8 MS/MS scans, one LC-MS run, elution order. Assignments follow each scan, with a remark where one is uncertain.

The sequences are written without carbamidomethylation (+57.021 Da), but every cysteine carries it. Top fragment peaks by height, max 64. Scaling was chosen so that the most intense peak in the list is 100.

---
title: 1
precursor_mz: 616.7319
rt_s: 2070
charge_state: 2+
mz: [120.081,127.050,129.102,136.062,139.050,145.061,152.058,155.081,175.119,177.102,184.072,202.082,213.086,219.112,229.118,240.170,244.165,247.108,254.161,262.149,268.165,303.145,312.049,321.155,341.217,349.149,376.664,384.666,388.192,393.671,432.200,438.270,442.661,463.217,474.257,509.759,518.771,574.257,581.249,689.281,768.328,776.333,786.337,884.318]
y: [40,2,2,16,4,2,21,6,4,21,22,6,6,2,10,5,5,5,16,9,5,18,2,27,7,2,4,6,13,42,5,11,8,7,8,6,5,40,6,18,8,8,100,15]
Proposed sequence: GSGFPDGEGS[Phospho]SR
Estimated confidence: highly likely
Competing matches: GSGFPDGEGSS[Phospho]R - less likely
Cleavages seen: 5 of 11 | Species: Homo sapiens | Neutral mass: 1231.449 Da
Marked peaks, taking the likeliest candidate: 120.081 (immonium F), 127.050 (b2-H2O), 145.061 (b2), 175.119 (y1), 184.072 (b3-H2O), 202.082 (b3), 213.086 (internal PD), 262.149 (y2), 321.155 (a4), 349.149 (b4), 388.192 (y4-H3PO4), 393.671 (y8-H3PO4++), 442.661 (y8++), 574.257 (y6-H3PO4), 689.281 (y7-H3PO4), 786.337 (y8-H3PO4), 884.318 (y8)

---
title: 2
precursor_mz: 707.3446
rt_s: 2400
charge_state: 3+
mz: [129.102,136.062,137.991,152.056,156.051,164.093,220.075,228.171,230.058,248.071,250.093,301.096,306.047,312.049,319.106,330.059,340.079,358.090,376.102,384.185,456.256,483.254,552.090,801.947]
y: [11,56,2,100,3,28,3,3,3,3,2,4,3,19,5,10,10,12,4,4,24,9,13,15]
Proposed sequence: CSATPSAQVKPIVSAS[Phospho]PPSR
Estimated confidence: about even
Competing matches: CSATPSAQVKPIVS[Phospho]ASPPSR - less likely
Neutral mass: 2119.012 Da
Marked peaks, taking the likeliest candidate: 220.075 (a2), 230.058 (b2-H2O), 248.071 (b2), 301.096 (b3-H2O), 319.106 (b3), 456.256 (y4), 801.947 (y16-H3PO4++)

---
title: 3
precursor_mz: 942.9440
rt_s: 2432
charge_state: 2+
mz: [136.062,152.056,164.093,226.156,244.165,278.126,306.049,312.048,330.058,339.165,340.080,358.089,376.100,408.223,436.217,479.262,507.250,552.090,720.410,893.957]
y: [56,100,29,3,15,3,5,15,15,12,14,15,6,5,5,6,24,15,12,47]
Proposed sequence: [Gln->pyro-Glu]-QGLGPASTTSPSPGPRS[Phospho]PK
Estimated confidence: more likely than not
Neutral mass: 1883.873 Da
Marked peaks: 226.156 (y2-H2O), 244.165 (y2), 339.165 (b4), 408.223 (a5), 436.217 (b5), 479.262 (a6), 507.250 (b6), 720.410 (y7-H3PO4), 893.957 (precursor-H3PO4++)

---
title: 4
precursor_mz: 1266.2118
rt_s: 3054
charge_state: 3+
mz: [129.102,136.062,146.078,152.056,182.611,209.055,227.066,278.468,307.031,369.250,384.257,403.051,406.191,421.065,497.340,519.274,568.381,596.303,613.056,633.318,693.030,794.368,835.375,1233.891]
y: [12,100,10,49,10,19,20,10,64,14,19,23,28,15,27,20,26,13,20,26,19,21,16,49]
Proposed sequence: KAALLAQYADVTDEEDEADEKDDS[Phospho]GATTMNIGSDK
Estimated confidence: less likely
Competing matches: KAALLAQYADVTDEEDEADEKDDSGAT[Phospho]TMNIGSDK - less likely; KAALLAQY[Phospho]ADVTDEEDEADEKDDSGATTMNIGSDK - less likely; KAALLAQYADVTDEEDEADEKDDSGATT[Phospho]MNIGSDK - less likely
Neutral mass: 3795.614 Da
Marked peaks, taking the likeliest candidate: 129.102 (y1-H2O), 369.250 (internal AALL), 384.257 (b4), 406.191 (y4), 497.340 (b5), 519.274 (y5), 568.381 (b6), 633.318 (y6)

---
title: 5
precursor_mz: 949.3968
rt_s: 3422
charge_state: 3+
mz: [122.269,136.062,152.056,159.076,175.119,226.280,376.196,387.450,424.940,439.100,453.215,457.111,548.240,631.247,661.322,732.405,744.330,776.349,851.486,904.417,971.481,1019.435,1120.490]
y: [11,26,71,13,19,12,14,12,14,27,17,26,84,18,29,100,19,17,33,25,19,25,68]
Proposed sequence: S[Phospho]NSSMAALIAQSENNQTDQDLGDNSR
Estimated confidence: less likely
Competing matches: SNSS[Phospho]MAALIAQSENNQTDQDLGDNSR - less likely; SNS[Phospho]SMAALIAQSENNQTDQDLGDNSR - less likely
Species: Homo sapiens | Neutral mass: 2845.169 Da
Marked peaks, taking the likeliest candidate: 175.119 (y1), 376.196 (y3), 548.240 (y5), 631.247 (b7-H3PO4), 661.322 (y6), 744.330 (b8-H3PO4), 776.349 (y7), 904.417 (y8), 1019.435 (y9), 1120.490 (y10)

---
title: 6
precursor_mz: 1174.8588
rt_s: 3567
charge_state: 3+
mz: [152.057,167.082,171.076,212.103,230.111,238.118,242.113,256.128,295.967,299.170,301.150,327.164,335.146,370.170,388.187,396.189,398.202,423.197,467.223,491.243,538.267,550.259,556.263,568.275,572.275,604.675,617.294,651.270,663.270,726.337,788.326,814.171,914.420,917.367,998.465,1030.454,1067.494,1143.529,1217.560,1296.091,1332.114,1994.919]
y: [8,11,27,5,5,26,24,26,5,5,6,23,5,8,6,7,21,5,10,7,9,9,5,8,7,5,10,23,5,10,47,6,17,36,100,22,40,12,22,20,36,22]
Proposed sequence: STAPSAAASASASAAASS[Phospho]PAGGGAEALELLEHCGVCR
Estimated confidence: less likely
Competing matches: S[Phospho]TAPSAAASASASAAASSPAGGGAEALELLEHCGVCR - less likely; STAPSAAASASAS[Phospho]AAASSPAGGGAEALELLEHCGVCR - less likely; STAPSAAASAS[Phospho]ASAAASSPAGGGAEALELLEHCGVCR - less likely
Neutral mass: 3521.555 Da
Marked peaks, taking the likeliest candidate: 171.076 (b2-H2O), 212.103 (internal SAA-H2O), 230.111 (internal SAA), 238.118 (internal APS-H2O), 242.113 (b3-H2O), 256.128 (internal APS), 301.150 (internal SAAA), 327.164 (internal APSA), 335.146 (y2), 398.202 (internal PSAAA), 491.243 (y4), 568.275 (b7-H2O), 572.275 (y9++), 651.270 (y5), 726.337 (b9-H2O), 788.326 (y6), 914.420 (y17++), 917.367 (y7), 998.465 (y19++), 1030.454 (y8), 1143.529 (y9)

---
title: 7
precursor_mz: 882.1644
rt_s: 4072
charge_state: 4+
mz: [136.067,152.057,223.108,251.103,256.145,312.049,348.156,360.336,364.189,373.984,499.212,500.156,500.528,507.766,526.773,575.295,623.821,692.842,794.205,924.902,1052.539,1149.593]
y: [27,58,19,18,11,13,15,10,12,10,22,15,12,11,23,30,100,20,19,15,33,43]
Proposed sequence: SYIEGYVPSQADVAVFEAVSS[Phospho]PPPADLCHALR
Estimated confidence: less likely
Competing matches: SYIEGYVPS[Phospho]QADVAVFEAVSSPPPADLCHALR - less likely; SYIEGY[Phospho]VPSQADVAVFEAVSSPPPADLCHALR - less likely; SYIEGYVPSQADVAVFEAVS[Phospho]SPPPADLCHALR - less likely
Neutral mass: 3524.628 Da
Marked peaks, taking the likeliest candidate: 223.108 (a2), 251.103 (b2), 348.156 (internal FEA), 364.189 (b3), 526.773 (y9++), 575.295 (y10++), 623.821 (y11++), 1052.539 (y9), 1149.593 (y10)

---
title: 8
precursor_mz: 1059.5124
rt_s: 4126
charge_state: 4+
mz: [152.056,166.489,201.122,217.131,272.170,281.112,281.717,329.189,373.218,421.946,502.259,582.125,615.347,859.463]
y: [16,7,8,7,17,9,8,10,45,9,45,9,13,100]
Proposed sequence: VTIQELTAPLLTTAQAKPGETQEEETNS[Phospho]GEEPFIETPR
Estimated confidence: less likely
Competing matches: VTIQELT[Phospho]APLLTTAQAKPGETQEEETNSGEEPFIETPR - less likely; VTIQELTAPLLTTAQAKPGETQEEET[Phospho]NSGEEPFIETPR - less likely; VTIQELTAPLLT[Phospho]TAQAKPGETQEEETNSGEEPFIETPR - less likely
Neutral mass: 4234.020 Da
Marked peaks, taking the likeliest candidate: 201.122 (b2), 272.170 (y2), 373.218 (y3), 502.259 (y4), 615.347 (y5), 859.463 (y7)

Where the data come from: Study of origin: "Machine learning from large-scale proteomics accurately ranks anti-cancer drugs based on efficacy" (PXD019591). The sample is from Homo sapiens. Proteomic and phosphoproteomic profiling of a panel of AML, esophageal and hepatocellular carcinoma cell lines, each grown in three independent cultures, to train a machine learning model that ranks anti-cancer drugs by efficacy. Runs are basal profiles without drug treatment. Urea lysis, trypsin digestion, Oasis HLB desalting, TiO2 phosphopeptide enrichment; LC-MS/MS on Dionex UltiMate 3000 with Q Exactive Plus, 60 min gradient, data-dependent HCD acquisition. Recorded for this sample: material: cancer cell line. The proteins had been digested by trypsin. These spectra were measured on Q Exactive Plus.